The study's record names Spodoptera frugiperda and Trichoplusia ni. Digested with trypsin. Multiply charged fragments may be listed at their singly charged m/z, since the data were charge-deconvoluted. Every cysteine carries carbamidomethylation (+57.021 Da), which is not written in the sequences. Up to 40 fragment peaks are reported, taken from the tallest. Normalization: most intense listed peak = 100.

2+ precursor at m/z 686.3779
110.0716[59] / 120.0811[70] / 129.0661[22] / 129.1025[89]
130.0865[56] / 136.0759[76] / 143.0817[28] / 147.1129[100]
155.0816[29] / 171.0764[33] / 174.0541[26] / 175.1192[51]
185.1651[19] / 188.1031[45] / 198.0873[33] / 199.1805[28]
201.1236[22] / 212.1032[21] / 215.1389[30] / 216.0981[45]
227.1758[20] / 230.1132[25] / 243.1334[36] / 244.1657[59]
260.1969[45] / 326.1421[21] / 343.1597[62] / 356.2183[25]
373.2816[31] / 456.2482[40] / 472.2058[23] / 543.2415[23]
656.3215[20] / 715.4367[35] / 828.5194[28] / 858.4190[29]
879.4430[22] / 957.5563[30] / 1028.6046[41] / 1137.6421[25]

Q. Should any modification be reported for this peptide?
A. No modifications to list.

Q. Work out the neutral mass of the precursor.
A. The m/z less the proton mass (1.00728), all multiplied by 2, is 1370.741 Da.

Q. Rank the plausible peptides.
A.
- NTQAEINDIIIK: 99%

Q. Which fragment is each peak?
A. y1 147.1129; y1-H2O 129.1025; int. IND 343.1597; y1-NH3 130.0865; a2 188.1031; b2 216.0981; y2 260.1969; y9 1028.6046; int. INDI 456.2482; y6 715.4367; b2-H2O 198.0873; y3 373.2816; y8 957.5563; y7 828.5194; int. EIND 472.2058

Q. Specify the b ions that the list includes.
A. b2.

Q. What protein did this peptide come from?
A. SFRICE_014571 (SFRICE_014571, A0A2H1V7T9, Spodoptera frugiperda), residues 454 to 465; the same sequence is also encoded elsewhere (other genes: 1).

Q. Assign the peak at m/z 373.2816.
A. Ion y3 is the peak at m/z 373.2816: the last 3 residues (IIK), charge 1+.

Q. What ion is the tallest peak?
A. m/z: 147.1129 | Ion: y1 | Description: the last residue (K), charge 1+